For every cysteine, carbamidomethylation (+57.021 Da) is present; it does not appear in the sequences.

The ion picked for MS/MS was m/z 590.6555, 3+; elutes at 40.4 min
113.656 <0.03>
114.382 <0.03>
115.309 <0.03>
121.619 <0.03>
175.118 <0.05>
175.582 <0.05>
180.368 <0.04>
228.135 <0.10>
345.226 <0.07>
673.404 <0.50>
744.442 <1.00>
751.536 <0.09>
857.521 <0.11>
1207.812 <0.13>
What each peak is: {"175.118": "y1", "228.135": "b2", "345.226": "y3", "673.404": "y6", "744.442": "y7", "857.521": "y8"}
Match: INVNTENQIASAK[+42.0106]AVR
How sure: 0.40
Precursor neutral mass: 1768.945 Da

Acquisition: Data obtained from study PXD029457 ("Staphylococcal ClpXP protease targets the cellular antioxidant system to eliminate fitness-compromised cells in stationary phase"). Sample species: Staphylococcus aureus. Protease for the digest: trypsin. Mass spectrometer: Orbitrap Fusion Lumos.